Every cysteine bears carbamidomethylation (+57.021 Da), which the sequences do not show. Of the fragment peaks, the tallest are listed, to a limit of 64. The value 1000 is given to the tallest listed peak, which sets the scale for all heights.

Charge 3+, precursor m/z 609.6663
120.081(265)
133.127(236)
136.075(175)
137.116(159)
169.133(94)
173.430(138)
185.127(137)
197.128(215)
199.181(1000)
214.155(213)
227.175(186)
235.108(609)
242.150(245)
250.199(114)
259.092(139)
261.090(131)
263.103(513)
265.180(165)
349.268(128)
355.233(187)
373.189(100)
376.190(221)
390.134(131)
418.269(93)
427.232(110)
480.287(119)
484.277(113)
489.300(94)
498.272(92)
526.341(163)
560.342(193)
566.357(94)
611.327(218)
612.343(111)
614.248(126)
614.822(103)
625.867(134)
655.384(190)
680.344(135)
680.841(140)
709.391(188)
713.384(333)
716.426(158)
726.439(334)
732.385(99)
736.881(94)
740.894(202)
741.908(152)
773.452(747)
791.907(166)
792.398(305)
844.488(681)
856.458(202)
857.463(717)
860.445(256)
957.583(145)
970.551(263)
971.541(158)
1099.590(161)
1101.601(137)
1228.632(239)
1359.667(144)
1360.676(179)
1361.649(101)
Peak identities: 265.180 (y(2)) | 526.341 (y(4)) | 655.384 (y(5)) | 857.463 (y(7)) | 970.551 (y(8)) | 1099.590 (y(9)) | 1228.632 (y(10)) | 614.822 (y(10)++) | 1359.667 (y(11)) | 680.344 (y(11)++) | 736.881 (y(12)++) | 227.175 (b(2)) | 355.233 (b(3)) | 133.127 (y(1)-H2O) | 709.391 (y(6)-NH3) | 791.907 (y(13)-H2O++) | 792.398 (y(13)-NH3++) | 199.181 (a(2)) | 373.189 (int. QLM) | 390.134 (int. MEE) | 680.841 (y(11)++ iso1) | 1360.676 (y(11) iso1)
Suggested sequence: LIQLMEEIMAEK(+4.03)ENK(+4.03)
Conf.: almost certain, 99%
Precursor mass error: +0.1 ppm
Intensity explained: 37%
Cleavages seen: 10 of 14
Source protein: Probable ATP-dependent RNA helicase DDX17 (DDX17, Q92841)
Protein positions: 406-420
Species: Homo sapiens

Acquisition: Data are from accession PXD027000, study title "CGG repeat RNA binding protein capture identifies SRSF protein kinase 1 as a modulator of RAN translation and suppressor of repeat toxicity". Source species: Homo sapiens. The study captures proteins bound to CGG repeat RNA inside cells to find regulators of repeat-associated non-AUG (RAN) translation in FXTAS. HEK293T cells were SILAC-labelled, with light cells expressing a PP7-tagged AUG-nLuc control RNA, medium cells a CGG100 repeat RNA and heavy cells a GGGGCC70 repeat RNA. Tagged RNAs were pulled down via FLAG-tagged PP7 coat protein under basal conditions or after thapsigargin-induced stress, in two independent experiments. Enzyme used for proteolysis: trypsin. The measurements used Orbitrap Fusion as the mass spectrometer and HCD for fragmentation.